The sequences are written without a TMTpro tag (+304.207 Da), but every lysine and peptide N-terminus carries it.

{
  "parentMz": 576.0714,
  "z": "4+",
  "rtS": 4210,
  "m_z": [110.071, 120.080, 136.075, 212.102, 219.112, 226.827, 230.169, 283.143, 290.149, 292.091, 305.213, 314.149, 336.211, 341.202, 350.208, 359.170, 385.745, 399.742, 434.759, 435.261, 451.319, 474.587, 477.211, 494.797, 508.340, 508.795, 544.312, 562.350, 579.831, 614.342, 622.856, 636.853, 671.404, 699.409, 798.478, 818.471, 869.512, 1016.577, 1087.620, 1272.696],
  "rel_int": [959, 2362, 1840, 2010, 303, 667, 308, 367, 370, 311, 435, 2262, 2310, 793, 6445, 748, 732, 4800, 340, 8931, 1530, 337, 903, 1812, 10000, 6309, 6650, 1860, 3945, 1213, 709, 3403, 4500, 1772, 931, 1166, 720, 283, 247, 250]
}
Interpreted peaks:
* 508.340 = y2
* 435.261 = b6++
* 544.312 = b8++
* 350.208 = b4++
* 508.795 = b7++
* 399.742 = b5++
* 671.404 = y3
* 579.831 = b9++
* 636.853 = b10++
* 120.080 = F immonium
* 212.102 = int(NP)
* 562.350 = b3
* 136.075 = Y immonium
* 699.409 = b4
* 451.319 = y1
* 818.471 = y4
* 110.071 = H immonium
* 798.478 = b5
* 341.202 = b4-H2O++
* 359.170 = int(PNF)
* 869.512 = b6
* 305.213 = cleaved tag
* 290.149 = int(AFA)
* 219.112 = int(AF)
* 1016.577 = b7
* 1272.696 = b10
* 1087.620 = b8
Call: LGSHVAFAANPNFYGK, confident
Monoisotopic mass: 2300.2563 Da
Precursor mass error: +0.1 ppm
Bonds covered: 12 of 15
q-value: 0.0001
Taxon: Bdellovibrio bacteriovorus
Observed mass: 2300.256 Da
Order not fixed by the main ion series: L1-S3, P11-N12

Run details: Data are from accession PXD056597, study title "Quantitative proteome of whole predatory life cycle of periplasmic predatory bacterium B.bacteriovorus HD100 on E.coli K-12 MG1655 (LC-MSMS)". Species sampled: Bdellovibrio bacteriovorus HD100. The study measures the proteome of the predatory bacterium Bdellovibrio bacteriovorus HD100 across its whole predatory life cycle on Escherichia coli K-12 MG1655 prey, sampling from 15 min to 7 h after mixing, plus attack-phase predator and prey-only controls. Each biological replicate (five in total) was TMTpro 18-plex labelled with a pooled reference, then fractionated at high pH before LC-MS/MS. Proteins were cut into peptides with trypsin. For these measurements the instrument was Orbitrap Fusion Lumos.